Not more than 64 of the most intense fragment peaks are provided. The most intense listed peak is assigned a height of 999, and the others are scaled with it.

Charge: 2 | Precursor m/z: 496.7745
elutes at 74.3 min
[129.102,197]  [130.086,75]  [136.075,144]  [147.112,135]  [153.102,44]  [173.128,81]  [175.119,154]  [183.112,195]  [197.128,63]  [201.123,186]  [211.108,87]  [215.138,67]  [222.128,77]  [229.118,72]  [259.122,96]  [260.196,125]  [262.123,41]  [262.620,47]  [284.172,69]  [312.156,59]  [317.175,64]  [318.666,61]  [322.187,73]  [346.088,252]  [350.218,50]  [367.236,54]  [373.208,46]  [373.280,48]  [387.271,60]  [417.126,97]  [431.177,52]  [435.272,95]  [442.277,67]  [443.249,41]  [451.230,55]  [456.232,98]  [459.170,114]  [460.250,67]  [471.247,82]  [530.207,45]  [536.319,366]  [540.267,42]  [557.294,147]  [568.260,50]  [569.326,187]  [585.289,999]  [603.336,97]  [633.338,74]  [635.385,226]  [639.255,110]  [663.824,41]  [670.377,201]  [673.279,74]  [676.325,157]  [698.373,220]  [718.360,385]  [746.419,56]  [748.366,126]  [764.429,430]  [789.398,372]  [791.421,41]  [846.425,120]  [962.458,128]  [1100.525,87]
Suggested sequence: EVEVTLFR (prob. 99%)
Modifications: none
Theoretical neutral mass: 991.5338 Da
Share of listed intensity explained: 22%
Bonds covered: 6 of 7
Measured neutral mass: 991.534 Da
Peak assignments:
ion	m/z
y1	175.119
a2	201.123
b2-H2O	211.108
b2	229.118
y2	322.187
y3	435.272
internal EVTL	443.249
y4	536.319
b5-H2O	540.267
y5	635.385
y6-H2O	746.419
y6	764.429
Probable co-eluting peptide: RQWNLADDDLLK, 3+, precursor 496.26. Ions: y1 147.112, y2 260.196, y3 373.280, b3 471.247, b4 585.289, y5 603.336, b5 698.373, y6 718.360, y7 789.398

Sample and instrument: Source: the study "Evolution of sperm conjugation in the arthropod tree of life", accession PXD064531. Conditions of this sample: organism: Cuerna striata; material: spermatostyles (pooled from several males); extract: SDS-PAGE gel slice, in-gel tryptic digest; fraction: gel slice 2. Cleaved with trypsin. Spectra from Orbitrap Fusion Lumos.